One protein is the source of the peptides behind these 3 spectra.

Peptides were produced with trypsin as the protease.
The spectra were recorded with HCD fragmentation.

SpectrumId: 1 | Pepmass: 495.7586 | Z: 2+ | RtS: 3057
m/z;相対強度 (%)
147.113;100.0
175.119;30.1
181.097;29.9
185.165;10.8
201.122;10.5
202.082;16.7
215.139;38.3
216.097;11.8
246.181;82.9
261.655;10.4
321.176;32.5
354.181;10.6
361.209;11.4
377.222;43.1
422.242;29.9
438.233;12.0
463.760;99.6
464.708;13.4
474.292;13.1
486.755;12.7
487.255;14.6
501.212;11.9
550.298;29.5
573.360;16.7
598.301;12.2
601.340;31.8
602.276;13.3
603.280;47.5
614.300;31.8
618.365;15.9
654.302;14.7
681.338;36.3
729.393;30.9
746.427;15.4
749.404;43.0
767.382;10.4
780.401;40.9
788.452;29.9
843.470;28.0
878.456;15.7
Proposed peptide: M[+15.9949]PQQIMVK
Confidence: 0.99
Ion assignments:
147.113 → y(1)
463.760 → precursor-CH4SO^2+
246.181 → y(2)
377.222 → y(3)
681.338 → b(6)-CH4SO
614.300 → b(5)
601.340 → y(5)-NH3
729.393 → y(6)-NH3
422.242 → y(7)^2+
181.097 → b(2)-CH4SO
550.298 → b(5)-CH4SO
843.470 → y(7)
618.365 → y(5)
746.427 → y(6)
487.255 → precursor-H2O^2+ iso1
486.755 → precursor-H2O^2+
598.301 → internal PQQIM
501.212 → b(4)
Probable second peptide in the scan: SNSQVIDVK (2+, m/z 495.27): b(2) 202.082, y(3) 361.209, y(4) 474.292, y(5) 573.360, y(7) 788.452

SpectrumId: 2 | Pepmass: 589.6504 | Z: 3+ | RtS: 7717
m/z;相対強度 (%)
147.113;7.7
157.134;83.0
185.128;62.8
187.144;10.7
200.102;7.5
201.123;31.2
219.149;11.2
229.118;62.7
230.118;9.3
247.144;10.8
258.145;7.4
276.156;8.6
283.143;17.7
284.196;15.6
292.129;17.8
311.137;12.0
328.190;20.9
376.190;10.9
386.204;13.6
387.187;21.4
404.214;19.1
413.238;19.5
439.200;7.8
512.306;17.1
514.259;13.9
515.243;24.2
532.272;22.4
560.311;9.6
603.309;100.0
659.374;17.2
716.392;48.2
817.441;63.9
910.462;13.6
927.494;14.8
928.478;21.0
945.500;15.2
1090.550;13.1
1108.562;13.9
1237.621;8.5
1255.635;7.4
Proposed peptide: ALVEVFYQTLAQQEK
Confidence: 0.99
Ion assignments:
603.309 → y(5)
157.134 → a(2)
817.441 → y(7)
185.128 → b(2)
229.118 → internal VE
716.392 → y(6)
201.123 → internal VE-CO
515.243 → y(4)-NH3
532.272 → y(4)
387.187 → y(3)-NH3
928.478 → y(8)-NH3
413.238 → b(4)
404.214 → y(3)
292.129 → internal YQ
283.143 → internal FY-CO
659.374 → b(6)
512.306 → b(5)
284.196 → b(3)
945.500 → y(8)
927.494 → y(8)-H2O
1108.562 → y(9)
514.259 → y(4)-H2O
386.204 → y(3)-H2O
1090.550 → y(9)-H2O
311.137 → internal FY
219.149 → internal VF-CO
247.144 → internal VF
276.156 → y(2)
1237.621 → y(10)-H2O
439.200 → internal FYQ
147.113 → y(1)
200.102 → internal AQ
258.145 → y(2)-H2O
1255.635 → y(10)

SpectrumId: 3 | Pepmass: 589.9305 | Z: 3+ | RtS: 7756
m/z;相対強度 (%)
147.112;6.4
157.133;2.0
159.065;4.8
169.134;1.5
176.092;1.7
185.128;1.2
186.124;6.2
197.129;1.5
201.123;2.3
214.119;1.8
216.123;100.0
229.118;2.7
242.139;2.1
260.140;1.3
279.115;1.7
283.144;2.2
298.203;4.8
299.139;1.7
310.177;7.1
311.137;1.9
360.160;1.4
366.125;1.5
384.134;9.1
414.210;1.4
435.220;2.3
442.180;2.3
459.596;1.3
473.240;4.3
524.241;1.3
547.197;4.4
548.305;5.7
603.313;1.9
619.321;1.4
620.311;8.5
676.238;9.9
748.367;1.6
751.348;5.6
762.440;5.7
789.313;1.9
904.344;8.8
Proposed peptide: DMHYEIDLMFYYK
Confidence: 0.99
Ion assignments:
676.238 → b(5)
384.134 → b(3)
904.344 → b(7)
620.311 → y(4)
310.177 → y(2)
147.112 → y(1)
751.348 → y(5)
547.197 → b(4)
473.240 → y(3)
442.180 → internal MFY
789.313 → b(6)
366.125 → b(3)-H2O
360.160 → internal DLM

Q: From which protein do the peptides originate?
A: LysR family transcriptional regulator (B9G79_13235, A0A1Z3NAF6, Bdellovibrio bacteriovorus).

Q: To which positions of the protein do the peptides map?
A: MPQQIMVK (182-189), DMHYEIDLMFYYK (267-279), ALVEVFYQTLAQQEK (286-300).

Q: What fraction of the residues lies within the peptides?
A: They cover 12% of the protein, 36 of its 301 residues.